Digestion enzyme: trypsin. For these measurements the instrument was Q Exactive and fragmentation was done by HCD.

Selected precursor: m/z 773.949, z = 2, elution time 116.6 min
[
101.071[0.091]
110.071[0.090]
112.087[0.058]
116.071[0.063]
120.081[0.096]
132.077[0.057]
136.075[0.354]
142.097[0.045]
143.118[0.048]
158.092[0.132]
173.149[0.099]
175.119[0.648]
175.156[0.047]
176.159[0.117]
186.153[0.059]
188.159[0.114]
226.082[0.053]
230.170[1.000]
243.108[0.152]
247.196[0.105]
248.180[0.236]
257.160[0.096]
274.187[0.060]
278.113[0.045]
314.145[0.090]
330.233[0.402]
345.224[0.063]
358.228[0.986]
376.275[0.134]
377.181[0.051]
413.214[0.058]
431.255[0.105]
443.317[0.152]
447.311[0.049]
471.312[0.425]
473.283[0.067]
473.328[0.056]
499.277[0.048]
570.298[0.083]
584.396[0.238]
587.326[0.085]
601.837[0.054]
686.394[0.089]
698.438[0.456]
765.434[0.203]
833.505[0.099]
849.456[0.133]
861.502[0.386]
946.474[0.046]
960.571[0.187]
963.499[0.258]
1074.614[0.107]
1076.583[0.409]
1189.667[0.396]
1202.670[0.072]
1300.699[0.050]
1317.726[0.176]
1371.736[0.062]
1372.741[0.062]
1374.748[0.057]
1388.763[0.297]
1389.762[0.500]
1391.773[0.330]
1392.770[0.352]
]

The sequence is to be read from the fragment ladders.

Precursor at m/z 773.949 and 2+, hence neutral mass 1545.883 Da.

y ladder from the C-terminus, baseline water + proton = 19.018:
y1 175.119: +156.101 = R
y2 274.187: +99.068 = V
y3 345.224: +71.037 = A
y4 473.283: +128.059 = Q
y5 587.326: +114.043 = N
y6 686.394: +99.068 = V
y7 849.456: +163.062 = Y
y8 963.499: +114.043 = N
y9 1076.583: +113.084 = L/I
y10 1189.667: +113.084 = L/I
From the end of the y ladder to the whole peptide (MH+): 357.22 = Q with the terminal +229.16

For the b series, read from the N-terminus and start from a proton (1.007):
b1 358.228: +357.221 = Q with the terminal +229.16
b2 471.312: +113.084 = L/I
b3 584.396: +113.084 = L/I
b4 698.438: +114.042 = N
b5 861.502: +163.064 = Y
b6 960.571: +99.069 = V
b7 1074.614: +114.043 = N
b8 1202.670: +128.056 = Q
The gap from the last b ion to the whole peptide (MH+, less water) is 326.21, which corresponds to residues not identified by this step

Matched to (tmt)-QILNYVNQAVR, 1545.883 Da calc. Note that the steps do not separate L from I.

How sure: 0.99
Peak assignments: 175.119 is y1+ +R, 274.187 is y2+ +V, 345.224 is y3+ +A, 473.283 is y4+ +Q, 587.326 is y5+ +N, 686.394 is y6+ +V, 849.456 is y7+ +Y, 963.499 is y8+ +N, 1076.583 is y9+ +L, 1189.667 is y10+ +I, 358.228 is b1+ +(tmt)-Q, 471.312 is b2+ +I, 584.396 is b3+ +L, 698.438 is b4+ +N, 861.502 is b5+ +Y, 960.571 is b6+ +V, 1074.614 is b7+ +N, 1202.670 is b8+ +Q, 158.092 is y1-NH3+, 257.160 is y2-NH3+, 570.298 is y5-NH3+, 946.474 is y8-NH3+, 330.233 is a1+, 443.317 is a2+, 833.505 is a5+, 765.434 is prec-NH3++, 243.108 is int(NQ), 278.113 is int(NY), 314.145 is int(NQA), 377.181 is int(NYV), 413.214 is int(VNQA), 101.071 is imm Q, 112.087 is imm R-NH3, 136.075 is imm Y, 230.170 is cleaved tag